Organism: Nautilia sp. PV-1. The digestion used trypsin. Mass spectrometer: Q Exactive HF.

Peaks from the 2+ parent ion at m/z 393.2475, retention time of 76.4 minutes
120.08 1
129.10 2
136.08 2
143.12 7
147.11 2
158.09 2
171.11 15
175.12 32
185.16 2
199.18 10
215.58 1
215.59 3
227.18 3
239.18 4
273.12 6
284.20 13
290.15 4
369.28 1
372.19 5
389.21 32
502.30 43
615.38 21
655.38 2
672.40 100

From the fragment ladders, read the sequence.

Converting the precursor at m/z 393.2475 (2+) to neutral mass gives 784.480 Da.

Reading from the C-terminal end, the y series starts at water plus a proton (19.018):
y1 175.12: +156.10 = R
y2 290.15: +115.03 = D
y3 389.21: +99.06 = V
y4 502.30: +113.09 = L/I
y5 615.38: +113.08 = L/I
y6 672.40: +57.02 = G
Interval from the last y ion to the full peptide (MH+): 113.09 = L/I

Reading from the N-terminal end, the b series starts at a proton (1.007):
b2 171.11: +170.10 = a gap that could be A + V, or G + L/I
b3 284.20: +113.09 = L/I

The spectrum is assigned to IGLIVDR, calculated mass 784.481 Da. These steps cannot tell L from I.

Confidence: 99%
Identified fragments: 143.12 (a2); 158.09 (y1-NH3); 171.11 (b2); 175.12 (y1); 199.18 (internal LI-CO); 227.18 (internal LI); 273.12 (y2-NH3); 284.20 (b3); 290.15 (y2); 372.19 (y3-NH3); 389.21 (y3); 502.30 (y4); 615.38 (y5); 655.38 (y6-NH3); 672.40 (y6)